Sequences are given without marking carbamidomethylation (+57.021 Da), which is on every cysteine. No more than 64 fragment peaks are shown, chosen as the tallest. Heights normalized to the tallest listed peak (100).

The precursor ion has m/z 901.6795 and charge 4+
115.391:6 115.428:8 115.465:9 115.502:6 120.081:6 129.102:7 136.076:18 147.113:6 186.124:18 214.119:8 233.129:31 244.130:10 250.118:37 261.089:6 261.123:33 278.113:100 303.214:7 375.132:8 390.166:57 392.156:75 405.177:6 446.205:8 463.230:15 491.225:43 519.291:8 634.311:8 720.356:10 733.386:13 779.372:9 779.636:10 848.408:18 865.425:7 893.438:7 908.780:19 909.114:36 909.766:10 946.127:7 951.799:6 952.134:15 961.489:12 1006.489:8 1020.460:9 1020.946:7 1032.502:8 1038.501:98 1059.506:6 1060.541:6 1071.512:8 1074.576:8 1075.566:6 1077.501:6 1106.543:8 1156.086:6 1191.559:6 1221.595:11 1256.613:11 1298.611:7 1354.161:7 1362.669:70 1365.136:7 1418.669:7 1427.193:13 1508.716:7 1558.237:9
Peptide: NYNVPYEPDAMVRPEVGPGEEADLIDVDTDRK (99%)
Formula: C155H239N41O56S
Calculated monoisotopic mass: 3602.6835 Da
Share of listed intensity explained: 80%
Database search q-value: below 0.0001
Observed mass: 3602.689 Da
Residues whose order the peaks leave open: N1-Y2, P8-D9, A10-V16, G17-D23, T29-D30
Annotated peaks:
129.102	y(1)-H2O
136.076	Y immonium
147.113	y(1)
186.124	internal NV-CO
214.119	internal NV
233.129	internal PY-CO
250.118	a(2)
261.089	b(2)-NH3
261.123	internal PY
278.113	b(2)
303.214	y(2)
375.132	b(3)-NH3
390.166	internal PYE
392.156	b(3)
463.230	a(4)
491.225	b(4)
519.291	y(4)
634.311	y(5)
733.386	y(6)
779.372	y(14)-H2O++
848.408	y(7)
865.425	y(16)++
908.780	y(25)+++
909.114	y(25)+++ isotope
951.799	y(26)+++
952.134	y(26)+++ isotope
961.489	y(8)
1038.501	y(28)+++
1071.512	y(29)+++
1074.576	y(9)
1256.613	y(23)++
1354.161	y(25)-NH3++
1362.669	y(25)++
1418.669	y(26)-NH3++
1427.193	y(26)++
1508.716	y(27)++

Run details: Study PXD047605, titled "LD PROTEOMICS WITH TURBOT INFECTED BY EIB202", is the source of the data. The sample is from Scophthalmus maximus. Conditions of this sample: material: liver lipid droplets; time: 48 hours post-injection; treatment: PBS injection (control). The digest was prepared with trypsin. Fragmentation by HCD; spectra measured on Q Exactive HF.